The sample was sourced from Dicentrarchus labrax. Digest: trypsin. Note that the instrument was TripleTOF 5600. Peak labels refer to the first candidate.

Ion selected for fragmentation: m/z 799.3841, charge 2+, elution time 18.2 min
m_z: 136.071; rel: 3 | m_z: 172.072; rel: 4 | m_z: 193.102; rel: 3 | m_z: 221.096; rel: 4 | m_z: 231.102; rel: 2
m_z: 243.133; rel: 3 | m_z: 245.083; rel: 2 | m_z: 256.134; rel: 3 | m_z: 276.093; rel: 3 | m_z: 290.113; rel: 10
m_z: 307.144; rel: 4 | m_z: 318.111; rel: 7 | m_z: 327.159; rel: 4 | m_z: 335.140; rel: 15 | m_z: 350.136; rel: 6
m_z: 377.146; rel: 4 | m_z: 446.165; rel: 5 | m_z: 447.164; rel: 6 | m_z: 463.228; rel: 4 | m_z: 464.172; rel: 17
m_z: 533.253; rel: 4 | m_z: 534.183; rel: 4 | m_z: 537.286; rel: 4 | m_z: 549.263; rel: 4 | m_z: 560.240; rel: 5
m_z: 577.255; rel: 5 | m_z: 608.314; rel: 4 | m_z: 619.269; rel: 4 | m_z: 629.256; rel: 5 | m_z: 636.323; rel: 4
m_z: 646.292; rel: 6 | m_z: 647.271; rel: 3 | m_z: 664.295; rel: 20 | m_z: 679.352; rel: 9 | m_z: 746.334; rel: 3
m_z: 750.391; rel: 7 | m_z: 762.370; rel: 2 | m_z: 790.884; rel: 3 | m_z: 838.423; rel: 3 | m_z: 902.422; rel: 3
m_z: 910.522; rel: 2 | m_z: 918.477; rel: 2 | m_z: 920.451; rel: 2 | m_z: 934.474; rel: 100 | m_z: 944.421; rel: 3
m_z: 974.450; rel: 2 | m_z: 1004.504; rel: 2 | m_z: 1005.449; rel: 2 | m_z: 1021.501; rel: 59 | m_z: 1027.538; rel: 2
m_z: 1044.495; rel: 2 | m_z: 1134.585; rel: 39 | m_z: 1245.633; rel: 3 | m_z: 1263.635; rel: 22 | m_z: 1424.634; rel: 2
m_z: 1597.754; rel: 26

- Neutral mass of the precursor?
  Subtract 1.00728 from the m/z and multiply the result by 2: 1596.754 Da.

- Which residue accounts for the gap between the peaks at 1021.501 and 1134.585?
  The residue mass of leucine or isoleucine (L/I) is 113.084, which matches the gap of 113.084.

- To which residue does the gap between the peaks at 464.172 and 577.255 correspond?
  The difference is 113.083, which corresponds to leucine or isoleucine (L/I), residue mass 113.084.

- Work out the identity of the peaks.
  {"537.286": "y4", "608.314": "y5", "679.352": "y6", "750.391": "y7", "934.474": "y9", "1021.501": "y10", "1134.585": "y11", "1263.635": "y12", "172.072": "b2", "335.140": "b3", "464.172": "b4", "577.255": "b5", "664.295": "b6", "1245.633": "y12-H2O", "318.111": "b3-NH3", "446.165": "b4-H2O", "560.240": "b5-NH3", "646.292": "b6-H2O", "647.271": "b6-NH3", "307.144": "a3", "549.263": "a5", "790.884": "prec-NH3^2+", "1597.754": "prec", "243.133": "internal EL", "350.136": "internal GYE"}

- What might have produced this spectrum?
  NGYELSPSAAANFTR
Conf.: 99%
Next best: none found

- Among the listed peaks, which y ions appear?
  y4, y5, y6, y7, y9, y10, y11 and y12.